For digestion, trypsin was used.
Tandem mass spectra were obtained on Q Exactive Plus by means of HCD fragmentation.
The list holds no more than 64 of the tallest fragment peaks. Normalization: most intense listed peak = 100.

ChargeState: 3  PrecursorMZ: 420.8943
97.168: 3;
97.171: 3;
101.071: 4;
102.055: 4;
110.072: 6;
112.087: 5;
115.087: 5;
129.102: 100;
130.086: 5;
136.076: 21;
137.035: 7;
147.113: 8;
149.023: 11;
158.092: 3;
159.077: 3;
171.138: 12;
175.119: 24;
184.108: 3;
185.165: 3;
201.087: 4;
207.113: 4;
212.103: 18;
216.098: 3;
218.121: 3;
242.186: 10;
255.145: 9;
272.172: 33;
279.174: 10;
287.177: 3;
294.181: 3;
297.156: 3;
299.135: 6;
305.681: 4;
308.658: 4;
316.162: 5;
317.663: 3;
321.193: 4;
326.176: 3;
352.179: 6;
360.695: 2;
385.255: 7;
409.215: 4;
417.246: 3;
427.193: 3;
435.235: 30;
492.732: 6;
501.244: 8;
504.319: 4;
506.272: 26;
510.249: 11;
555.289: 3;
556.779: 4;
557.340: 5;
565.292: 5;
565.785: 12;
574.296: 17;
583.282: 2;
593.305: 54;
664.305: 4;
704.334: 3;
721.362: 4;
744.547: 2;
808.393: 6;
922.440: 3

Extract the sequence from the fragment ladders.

The precursor m/z of 420.8943 at charge 3+ translates to a neutral mass of 1259.661 Da.

y ions: C-terminus first, starting mass water plus a proton (19.018):
y1 175.119: +156.101 = R
y2 272.172: +97.053 = P
y3 435.235: +163.063 = Y
y4 506.272: +71.037 = A
y5 593.305: +87.033 = S
y6 721.362: +128.057 = Q
y7 808.393: +87.031 = S
y8 922.440: +114.047 = N
Last y ion to whole peptide (MH+): 338.23 = an unresolved gap

Partial sequence: {338.23}NSQSAYPR.

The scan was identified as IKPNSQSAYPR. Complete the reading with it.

338.23 Da is IKP, whose residues add up to 338.232.
Peptide mass: 1259.662 Da (calculated).

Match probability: 0.99
Peaks accounted for: 593.31 = y(5), 272.17 = y(2), 435.24 = y(3), 506.27 = y(4), 175.12 = y(1), 136.08 = immonium Y, 212.10 = internal-PN, 574.30 = y(10)^2, 565.79 = y(10)-NH3^2, 510.25 = y(9)^2, 242.19 = b(2), 255.15 = y(2)-NH3, 501.24 = y(9)-H2O^2, 808.39 = y(7), 299.14 = internal-PNS, 352.18 = y(6)-H2O^2, 112.09 = immonium R-NH3, 565.29 = y(10)-H2O^2, 101.07 = immonium Q, 721.36 = y(6), 427.19 = internal-PNSQ, 922.44 = y(8), 158.09 = y(1)-NH3, 297.16 = y(5)^2, 159.08 = internal-SA, 218.12 = y(3)^2, 326.18 = b(6)-NH3^2, 216.10 = internal-SQ, 184.11 = internal-PN-CO, 704.33 = y(6)-NH3